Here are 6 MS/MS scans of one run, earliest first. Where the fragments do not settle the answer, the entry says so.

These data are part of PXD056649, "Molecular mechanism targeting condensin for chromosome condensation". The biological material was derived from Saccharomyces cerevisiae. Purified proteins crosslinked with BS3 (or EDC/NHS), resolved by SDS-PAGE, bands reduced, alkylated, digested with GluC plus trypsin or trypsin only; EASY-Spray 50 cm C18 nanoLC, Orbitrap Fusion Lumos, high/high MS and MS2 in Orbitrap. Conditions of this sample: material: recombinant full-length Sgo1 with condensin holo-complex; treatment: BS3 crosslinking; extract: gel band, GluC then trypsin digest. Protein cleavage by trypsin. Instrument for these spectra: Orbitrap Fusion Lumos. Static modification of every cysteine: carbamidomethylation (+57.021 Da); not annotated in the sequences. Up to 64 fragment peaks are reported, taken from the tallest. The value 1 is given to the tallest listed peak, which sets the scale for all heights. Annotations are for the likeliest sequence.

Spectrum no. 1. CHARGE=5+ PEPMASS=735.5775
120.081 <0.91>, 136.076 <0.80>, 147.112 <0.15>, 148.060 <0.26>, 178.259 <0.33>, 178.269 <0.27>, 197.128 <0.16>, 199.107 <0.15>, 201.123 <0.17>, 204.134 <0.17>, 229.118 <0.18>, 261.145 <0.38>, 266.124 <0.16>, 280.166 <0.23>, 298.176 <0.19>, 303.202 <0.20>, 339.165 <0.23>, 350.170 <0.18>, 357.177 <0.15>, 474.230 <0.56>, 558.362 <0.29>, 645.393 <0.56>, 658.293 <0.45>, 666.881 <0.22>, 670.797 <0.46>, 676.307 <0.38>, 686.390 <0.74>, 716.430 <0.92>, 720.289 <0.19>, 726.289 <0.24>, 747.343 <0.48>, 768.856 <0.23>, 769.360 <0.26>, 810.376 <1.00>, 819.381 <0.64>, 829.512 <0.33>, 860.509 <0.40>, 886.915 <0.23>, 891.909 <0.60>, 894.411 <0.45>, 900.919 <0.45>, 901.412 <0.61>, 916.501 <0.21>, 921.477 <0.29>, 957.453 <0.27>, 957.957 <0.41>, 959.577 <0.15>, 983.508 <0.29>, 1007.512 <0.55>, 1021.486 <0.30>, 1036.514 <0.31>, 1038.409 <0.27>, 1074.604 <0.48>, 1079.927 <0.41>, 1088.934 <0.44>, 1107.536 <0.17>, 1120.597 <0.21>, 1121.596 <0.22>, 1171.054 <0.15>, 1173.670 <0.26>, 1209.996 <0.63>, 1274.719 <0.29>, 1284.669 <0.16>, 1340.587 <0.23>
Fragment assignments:
- y1, 147.112
- y2, 204.134
- y3, 303.202
- y6, 558.362
- y7, 645.393
- y8, 716.430
- y9, 829.512
- y14++, 666.881
- b2, 266.124
- b12, 1340.587
- b12++, 670.797
- b14++, 768.856
- b15++, 819.381
- b16++, 900.919
- b17++, 957.453
- b18++, 1021.486
- b21++, 1171.054
- b15-H2O++, 810.376
- b16-H2O++, 891.909
- PV internal, 197.128
- PT internal, 199.107
- VT internal, 201.123
- VE internal, 229.118
- PVT-H2O internal, 280.166
- PVT internal, 298.176
- QVE-H2O internal, 339.165
- QVE internal, 357.177
- imm(F), 120.081
- imm(Y), 136.076
- b14++ M+1, 769.360
- b16++ M+1, 901.412
- b17++ M+1, 957.957
Shortlist:
1. HQITDTTN[Deamidated]GHYAPVTYIQVEAPTGTFIASGVVVGK picked at isotope +1, 90%
Molecular formula: C165H254N42O53
Theoretical neutral mass: 3671.8471 Da

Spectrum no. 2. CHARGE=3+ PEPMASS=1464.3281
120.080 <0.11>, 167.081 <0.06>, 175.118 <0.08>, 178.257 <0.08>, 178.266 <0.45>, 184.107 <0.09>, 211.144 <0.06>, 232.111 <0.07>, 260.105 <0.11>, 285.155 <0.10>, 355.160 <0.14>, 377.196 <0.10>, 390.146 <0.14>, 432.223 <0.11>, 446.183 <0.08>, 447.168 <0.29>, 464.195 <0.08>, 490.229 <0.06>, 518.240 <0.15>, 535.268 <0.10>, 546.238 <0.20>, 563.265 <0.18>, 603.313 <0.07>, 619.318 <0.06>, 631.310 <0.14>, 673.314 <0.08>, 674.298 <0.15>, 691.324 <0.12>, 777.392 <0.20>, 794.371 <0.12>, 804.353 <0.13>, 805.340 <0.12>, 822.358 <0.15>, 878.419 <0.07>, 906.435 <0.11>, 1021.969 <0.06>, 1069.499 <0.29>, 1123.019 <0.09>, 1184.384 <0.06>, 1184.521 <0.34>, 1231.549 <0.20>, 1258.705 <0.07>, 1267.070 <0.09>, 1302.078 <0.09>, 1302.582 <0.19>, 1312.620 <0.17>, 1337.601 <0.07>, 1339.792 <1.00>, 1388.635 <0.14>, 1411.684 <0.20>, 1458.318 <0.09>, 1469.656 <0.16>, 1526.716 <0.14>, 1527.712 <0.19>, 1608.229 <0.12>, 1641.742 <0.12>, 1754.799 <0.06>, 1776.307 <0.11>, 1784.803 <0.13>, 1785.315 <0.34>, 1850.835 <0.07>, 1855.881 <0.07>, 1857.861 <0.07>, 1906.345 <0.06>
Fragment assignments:
- y1, 175.118
- y3, 377.196
- y5, 619.318
- y7, 777.392
- y8, 906.435
- y9, 1069.499
- y10, 1184.521
- y11, 1312.620
- y12, 1411.684
- y13, 1526.716
- y14, 1641.742
- y16, 1855.881
- y24++, 1302.078
- y25++, 1337.601
- y27++, 1469.656
- y32++, 1784.803
- b2, 260.105
- b4, 464.195
- b5, 563.265
- b6, 691.324
- b7, 822.358
- y32-NH3++, 1776.307
- b3-NH3, 390.146
- b4-H2O, 446.183
- b4-NH3, 447.168
- b5-NH3, 546.238
- b6-H2O, 673.314
- b6-NH3, 674.298
- b7-H2O, 804.353
- b7-NH3, 805.340
- a2, 232.111
- a5, 535.268
- a7, 794.371
- precursor-NH3+++, 1458.318
- GVQ internal, 285.155
- PEQ internal, 355.160
- FGVQ internal, 432.223
- PEQYI internal, 631.310
- imm(F), 120.080
- y24++ M+1, 1302.582
- y13 M+1, 1527.712
- y32++ M+1, 1785.315
Shortlist:
1. QMFGVQMPEQYIYTAAAGCTTADTIDDVKDYEGTLEAMR picked at isotope +1, 98%
Molecular formula: C188H289N47O66S4
Theoretical neutral mass: 4388.9586 Da

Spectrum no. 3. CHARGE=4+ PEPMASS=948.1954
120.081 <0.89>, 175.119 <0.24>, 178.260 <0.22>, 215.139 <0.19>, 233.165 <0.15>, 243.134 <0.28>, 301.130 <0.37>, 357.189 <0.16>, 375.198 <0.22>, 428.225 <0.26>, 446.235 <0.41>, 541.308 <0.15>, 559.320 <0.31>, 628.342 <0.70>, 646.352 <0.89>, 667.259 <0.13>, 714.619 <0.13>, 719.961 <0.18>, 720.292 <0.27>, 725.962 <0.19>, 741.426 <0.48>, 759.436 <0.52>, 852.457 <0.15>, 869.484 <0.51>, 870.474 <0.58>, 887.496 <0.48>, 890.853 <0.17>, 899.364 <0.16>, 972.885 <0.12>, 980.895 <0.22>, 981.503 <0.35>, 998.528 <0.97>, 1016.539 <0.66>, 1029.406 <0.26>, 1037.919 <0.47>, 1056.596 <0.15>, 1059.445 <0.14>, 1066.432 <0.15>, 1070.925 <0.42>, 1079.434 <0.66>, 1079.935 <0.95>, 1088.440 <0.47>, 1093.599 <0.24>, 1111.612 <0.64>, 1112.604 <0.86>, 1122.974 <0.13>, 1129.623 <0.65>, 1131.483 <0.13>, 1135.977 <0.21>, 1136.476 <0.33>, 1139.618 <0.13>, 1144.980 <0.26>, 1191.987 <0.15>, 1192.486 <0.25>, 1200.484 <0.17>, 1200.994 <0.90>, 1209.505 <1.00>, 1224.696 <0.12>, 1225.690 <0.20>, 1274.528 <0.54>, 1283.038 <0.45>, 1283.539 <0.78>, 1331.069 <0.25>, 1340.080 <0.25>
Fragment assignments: nothing assigned
Shortlist: unassigned

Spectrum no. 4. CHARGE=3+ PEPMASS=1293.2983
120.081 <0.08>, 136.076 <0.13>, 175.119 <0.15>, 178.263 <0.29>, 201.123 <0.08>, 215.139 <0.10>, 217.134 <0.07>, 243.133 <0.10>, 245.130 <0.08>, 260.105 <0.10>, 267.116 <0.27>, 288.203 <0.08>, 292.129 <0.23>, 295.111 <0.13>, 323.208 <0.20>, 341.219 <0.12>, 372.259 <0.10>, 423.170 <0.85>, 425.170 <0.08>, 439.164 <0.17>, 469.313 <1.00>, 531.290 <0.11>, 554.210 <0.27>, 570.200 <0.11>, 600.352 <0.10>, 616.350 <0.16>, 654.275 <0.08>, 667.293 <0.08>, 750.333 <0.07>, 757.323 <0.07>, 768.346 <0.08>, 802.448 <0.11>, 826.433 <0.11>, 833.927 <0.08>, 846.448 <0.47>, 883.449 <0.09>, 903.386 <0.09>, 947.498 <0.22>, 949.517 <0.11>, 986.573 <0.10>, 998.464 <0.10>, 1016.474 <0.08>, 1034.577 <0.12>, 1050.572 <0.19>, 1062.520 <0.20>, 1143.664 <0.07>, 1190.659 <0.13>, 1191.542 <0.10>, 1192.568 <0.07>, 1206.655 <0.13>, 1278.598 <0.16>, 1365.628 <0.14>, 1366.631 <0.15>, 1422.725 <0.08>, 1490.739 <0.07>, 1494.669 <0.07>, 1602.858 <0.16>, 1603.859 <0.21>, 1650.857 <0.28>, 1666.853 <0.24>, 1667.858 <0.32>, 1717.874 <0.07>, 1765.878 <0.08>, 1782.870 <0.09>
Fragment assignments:
- y3, 372.259
- y4, 469.313
- y5, 616.350
- y7, 802.448
- y8, 949.517
- y9, 1050.572
- y11, 1206.655
- y13, 1422.725
- y15, 1666.853
- y15++, 833.927
- b2, 295.111
- b3, 423.170
- b4, 554.210
- b5, 667.293
- b6, 768.346
- y9-CH4SO, 986.573
- y15-CH4SO, 1602.858
- y16-CH4SO, 1717.874
- b6-H2O, 750.333
- a2, 267.116
- SL internal, 201.123
- IT internal, 215.139
- EL internal, 243.133
- MI internal, 245.130
- QM internal, 260.105
- YQ internal, 292.129
- PPK internal, 323.208
- imm(F), 120.081
- imm(Y), 136.076
- y15-CH4SO M+1, 1603.859
- y15 M+1, 1667.858
Shortlist:
1. MYQMITMGGNAELELVDSLDPFSEGVTFSVM[Oxidation]PPKK, 90%
Molecular formula: C171H269N39O55S4
Theoretical neutral mass: 3876.8334 Da

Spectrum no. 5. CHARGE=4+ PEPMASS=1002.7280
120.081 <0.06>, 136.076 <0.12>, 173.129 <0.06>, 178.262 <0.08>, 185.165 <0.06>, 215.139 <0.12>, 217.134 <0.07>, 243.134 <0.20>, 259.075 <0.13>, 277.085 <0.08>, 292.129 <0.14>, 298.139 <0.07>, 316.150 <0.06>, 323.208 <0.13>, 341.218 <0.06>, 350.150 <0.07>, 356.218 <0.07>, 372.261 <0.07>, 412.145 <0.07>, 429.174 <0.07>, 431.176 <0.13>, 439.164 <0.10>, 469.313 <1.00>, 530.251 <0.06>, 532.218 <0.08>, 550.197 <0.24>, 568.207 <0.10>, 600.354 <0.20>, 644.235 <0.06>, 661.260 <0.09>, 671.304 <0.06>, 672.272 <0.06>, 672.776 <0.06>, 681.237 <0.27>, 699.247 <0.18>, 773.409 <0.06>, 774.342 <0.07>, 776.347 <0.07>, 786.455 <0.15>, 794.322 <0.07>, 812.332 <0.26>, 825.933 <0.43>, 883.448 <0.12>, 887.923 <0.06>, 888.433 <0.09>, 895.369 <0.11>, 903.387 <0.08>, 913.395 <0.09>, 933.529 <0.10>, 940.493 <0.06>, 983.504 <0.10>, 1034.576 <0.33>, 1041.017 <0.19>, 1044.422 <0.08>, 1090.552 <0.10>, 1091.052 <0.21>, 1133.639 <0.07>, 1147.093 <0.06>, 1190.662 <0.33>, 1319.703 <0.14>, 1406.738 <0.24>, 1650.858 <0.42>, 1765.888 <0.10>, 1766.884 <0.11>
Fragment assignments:
- y3, 372.261
- y4, 469.313
- y5, 600.354
- y7, 786.455
- y8, 933.529
- y9, 1034.576
- y10, 1133.639
- y11, 1190.662
- y12, 1319.703
- y13, 1406.738
- y15, 1650.858
- y15++, 825.933
- y16, 1765.888
- y16++, 883.448
- y18++, 983.504
- y19++, 1041.017
- y20++, 1090.552
- y21++, 1147.093
- b2, 277.085
- b4, 568.207
- b5, 699.247
- b6, 812.332
- b8, 1044.422
- b2-H2O, 259.075
- b4-H2O, 550.197
- b5-H2O, 681.237
- b6-H2O, 794.322
- b7-H2O, 895.369
- IT internal, 215.139
- EL internal, 243.134
- YQ internal, 292.129
- DSL-H2O internal, 298.139
- DSL internal, 316.150
- PPK internal, 323.208
- LEL internal, 356.218
- DSLD internal, 431.176
- M[Oxidation]YQ internal, 439.164
- imm(F), 120.081
- imm(Y), 136.076
- y20++ M+1, 1091.052
- y16 M+1, 1766.884
Shortlist:
1. EM[Oxidation]YQMITMGGNAELELVDSLDPFSEGVTFSVMPPKK picked at isotope +1, 98%
Molecular formula: C176H276N40O58S4
Theoretical neutral mass: 4005.8760 Da

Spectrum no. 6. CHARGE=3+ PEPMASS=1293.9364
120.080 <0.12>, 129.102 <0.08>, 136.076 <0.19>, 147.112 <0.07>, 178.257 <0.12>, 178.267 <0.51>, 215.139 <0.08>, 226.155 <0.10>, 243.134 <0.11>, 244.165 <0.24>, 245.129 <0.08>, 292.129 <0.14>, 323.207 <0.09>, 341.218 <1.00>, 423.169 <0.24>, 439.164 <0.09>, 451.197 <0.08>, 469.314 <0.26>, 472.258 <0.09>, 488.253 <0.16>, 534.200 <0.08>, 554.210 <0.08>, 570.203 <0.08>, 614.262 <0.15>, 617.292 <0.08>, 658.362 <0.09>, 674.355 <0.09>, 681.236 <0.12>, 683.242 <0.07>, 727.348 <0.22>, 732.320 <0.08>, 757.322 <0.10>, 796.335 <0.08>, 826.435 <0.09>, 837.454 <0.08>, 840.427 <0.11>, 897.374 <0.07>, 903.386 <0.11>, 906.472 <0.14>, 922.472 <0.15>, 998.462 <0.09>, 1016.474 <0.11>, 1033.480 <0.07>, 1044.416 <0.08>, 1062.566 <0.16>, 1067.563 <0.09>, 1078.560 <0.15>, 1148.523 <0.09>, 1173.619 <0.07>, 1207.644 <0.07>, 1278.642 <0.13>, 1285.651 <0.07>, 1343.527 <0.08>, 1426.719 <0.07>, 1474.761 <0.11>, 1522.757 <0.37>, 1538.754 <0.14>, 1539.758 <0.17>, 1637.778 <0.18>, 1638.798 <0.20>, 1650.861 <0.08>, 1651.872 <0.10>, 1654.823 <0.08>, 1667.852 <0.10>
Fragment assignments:
- y1, 147.112
- y2, 244.165
- y3, 341.218
- y4, 472.258
- y6, 658.362
- y8, 906.472
- y10, 1062.566
- y12, 1278.642
- y14, 1522.757
- y15, 1637.778
- b6, 796.335
- b7, 897.374
- b8, 1044.416
- y1-H2O, 129.102
- y2-H2O, 226.155
- y3-H2O, 323.207
- b4-H2O, 534.200
- MYQ internal, 423.169
- MYQM internal, 554.210
- PFSEGV internal, 617.292
- imm(F), 120.080
- imm(Y), 136.076
Shortlist:
1. EMYQMITM[Oxidation]GGNAELELVDSLDPFSEGVTFSVMPPK picked at isotope +1, 85%
2. EMYQM[Oxidation]ITMGGNAELELVDSLDPFSEGVTFSVMPPK picked at isotope +1, 5%
Molecular formula: C170H264N38O57S4
Theoretical neutral mass: 3877.7810 Da